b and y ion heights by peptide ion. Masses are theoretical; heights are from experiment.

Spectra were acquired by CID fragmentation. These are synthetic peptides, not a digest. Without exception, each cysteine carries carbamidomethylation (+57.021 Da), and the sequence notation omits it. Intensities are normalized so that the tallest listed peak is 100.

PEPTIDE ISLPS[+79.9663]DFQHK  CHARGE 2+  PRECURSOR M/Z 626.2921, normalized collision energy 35
201.123 [3][b2]  284.172 [3][y2]  314.207 [11][b3]  337.666 [1][y5++]  411.260 [4][b4]  412.230 [2][y3]  421.166 [54][y6++]  469.692 [36][y7++]  526.234 [41][y8++]  553.239 [3][b9++]
559.299 [15][y4]  569.750 [19][y9++]  578.259 [100][b5]  674.326 [5][y5]  693.286 [3][b6]  840.354 [46][b7]  841.324 [24][y6]  938.377 [47][y7]  968.412 [1][b8]  1105.471 [4][b9]

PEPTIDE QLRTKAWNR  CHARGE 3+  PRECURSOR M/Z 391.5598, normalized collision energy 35
175.119 [12][y1]  273.643 [50][y4++]  289.162 [50][y2]  349.719 [25][b6++]  466.265 [25][y7++]  475.241 [100][y3]  499.299 [25][b4]  522.807 [25][y8++]  546.278 [75][y4]  627.394 [25][b5]

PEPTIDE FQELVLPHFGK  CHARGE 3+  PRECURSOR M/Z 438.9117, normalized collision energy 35
204.134 [1][y2]  244.634 [3][y4++]  276.134 [36][b2]  293.161 [29][y5++]  349.703 [19][y6++]  351.203 [5][y3]  399.237 [5][y7++]  405.177 [7][b3]  455.779 [11][y8++]  482.766 [1][b8++]
488.262 [4][y4]  518.261 [5][b4]  520.300 [100][y9++]  584.811 [12][b10++]  585.314 [70][y5]  617.329 [20][b5]  698.398 [15][y6]  730.413 [3][b6]  797.467 [7][y7]

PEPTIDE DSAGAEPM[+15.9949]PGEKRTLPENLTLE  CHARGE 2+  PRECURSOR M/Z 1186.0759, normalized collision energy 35
531.205 [6][b6]  775.293 [9][b8]  798.933 [9][y14++]  815.415 [35][y7]  891.920 [6][b17++]  920.977 [79][y16++]  928.499 [6][y8]  948.941 [6][b18++]  985.499 [6][y17++]  1005.483 [12][b19++]
1021.017 [9][y18++]  1049.528 [9][y19++]  1056.007 [9][b20++]  1058.410 [9][b11]  1085.046 [12][y20++]  1112.549 [29][b21++]  1128.562 [100][y21++]  1313.742 [38][y11]  1342.606 [6][b13]  1442.785 [6][y12]
1499.806 [3][y13]  1556.737 [32][b15]  1596.859 [47][y14]  1782.833 [3][b17]  1840.947 [18][y16]